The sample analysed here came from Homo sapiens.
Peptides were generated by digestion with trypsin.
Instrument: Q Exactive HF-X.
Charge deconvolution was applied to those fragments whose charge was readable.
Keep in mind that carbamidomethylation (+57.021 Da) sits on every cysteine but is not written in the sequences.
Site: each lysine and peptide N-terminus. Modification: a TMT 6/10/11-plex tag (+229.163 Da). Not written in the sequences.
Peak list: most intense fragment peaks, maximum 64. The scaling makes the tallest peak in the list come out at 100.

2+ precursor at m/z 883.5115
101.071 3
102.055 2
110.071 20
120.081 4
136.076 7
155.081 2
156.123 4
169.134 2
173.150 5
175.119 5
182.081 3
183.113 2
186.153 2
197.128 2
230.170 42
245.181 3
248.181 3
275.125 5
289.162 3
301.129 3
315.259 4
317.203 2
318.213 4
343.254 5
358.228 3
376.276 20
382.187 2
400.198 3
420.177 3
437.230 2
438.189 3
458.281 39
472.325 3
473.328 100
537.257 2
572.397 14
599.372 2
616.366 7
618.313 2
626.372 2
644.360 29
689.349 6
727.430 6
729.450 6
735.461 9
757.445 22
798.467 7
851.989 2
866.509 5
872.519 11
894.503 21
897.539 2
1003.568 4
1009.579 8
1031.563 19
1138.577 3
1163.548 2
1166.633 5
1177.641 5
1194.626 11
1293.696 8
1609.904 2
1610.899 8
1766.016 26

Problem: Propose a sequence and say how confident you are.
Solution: LDWIHHYVPK
Confidence in the match: 0.99

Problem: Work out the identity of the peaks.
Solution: 376.276 y1, 473.328 y2, 572.397 y3, 735.461 y4, 872.519 y5, 1009.579 y6, 343.254 b1, 458.281 b2, 644.360 b3, 757.445 b4, 894.503 b5, 1031.563 b6, 1194.626 b7, 1293.696 b8, 315.259 a1, 616.366 a3, 729.450 a4, 866.509 a5, 1003.568 a6, 1166.633 a7, 1766.016 precursor, 169.134 int VP-CO, 197.128 int VP, 275.125 int HH, 301.129 int HY, 400.198 int HYV, 437.230 int WIH, 438.189 int HHY, 537.257 int HHYV, 110.071 imm H, 136.076 imm Y, 230.170 whole tag

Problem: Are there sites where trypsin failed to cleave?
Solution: No site was missed.

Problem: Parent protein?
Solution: Tryptase beta-2 (TPSB2, P20231), residues 264 to 273; number of other genes with the same peptide: 1.

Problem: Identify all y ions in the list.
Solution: y1, y2, y3, y4, y5 and y6.

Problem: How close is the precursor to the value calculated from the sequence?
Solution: Computed m/z 883.5113, giving +0.2 ppm error.